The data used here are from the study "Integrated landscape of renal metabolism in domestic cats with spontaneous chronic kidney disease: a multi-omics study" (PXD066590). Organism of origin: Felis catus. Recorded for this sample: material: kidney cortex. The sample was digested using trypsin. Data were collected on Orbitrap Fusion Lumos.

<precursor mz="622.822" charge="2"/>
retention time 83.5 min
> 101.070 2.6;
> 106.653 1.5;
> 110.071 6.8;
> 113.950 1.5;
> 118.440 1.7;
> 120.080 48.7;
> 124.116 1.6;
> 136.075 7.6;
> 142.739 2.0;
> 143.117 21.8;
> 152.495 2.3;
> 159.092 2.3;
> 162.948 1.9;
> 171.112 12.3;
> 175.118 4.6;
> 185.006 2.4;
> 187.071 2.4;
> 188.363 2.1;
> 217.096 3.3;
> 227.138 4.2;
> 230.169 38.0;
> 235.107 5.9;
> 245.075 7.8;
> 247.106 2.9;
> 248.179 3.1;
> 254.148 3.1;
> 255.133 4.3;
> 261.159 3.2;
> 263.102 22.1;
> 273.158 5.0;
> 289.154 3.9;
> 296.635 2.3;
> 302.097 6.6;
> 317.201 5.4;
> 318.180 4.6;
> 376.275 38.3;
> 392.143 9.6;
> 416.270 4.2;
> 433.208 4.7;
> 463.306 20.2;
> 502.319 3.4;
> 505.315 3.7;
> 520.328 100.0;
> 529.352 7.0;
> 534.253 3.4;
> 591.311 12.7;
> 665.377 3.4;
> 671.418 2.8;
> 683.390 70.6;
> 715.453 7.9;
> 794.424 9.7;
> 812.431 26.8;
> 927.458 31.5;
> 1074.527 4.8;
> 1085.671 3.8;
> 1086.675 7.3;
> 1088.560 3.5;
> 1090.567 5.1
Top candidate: GLFDEYGSK[+229.1629]
Est. probability: 0.99
Molecular formula: C54[13C]4H86N11[15N]O18
Theoretical neutral mass: 1243.6288 Da
Explained intensity: 78%
Cleavages seen: 7 of 8
From protein: Histidine kinase/HSP90-like ATPase domain-containing protein (HSP90B1, A0ABI7Y6C6)
Residues: 396-404
Protein's organism: Felis catus
Measured neutral mass: 1243.629 Da
Peak identities: 120.08 [imm(F)], 136.08 [imm(Y)], 143.12 [a2], 171.11 [b2], 230.17 [tag ion], 235.11 [int FD-CO], 245.08 [int DE], 261.16 [int LF], 263.10 [int FD], 318.18 [b3], 376.28 [y1], 392.14 [int FDE], 433.21 [b4], 463.31 [y2], 502.32 [y3-H2O], 520.33 [y3], 665.38 [y4-H2O], 683.39 [y4], 794.42 [y5-H2O], 812.43 [y5], 927.46 [y6], 1074.53 [y7]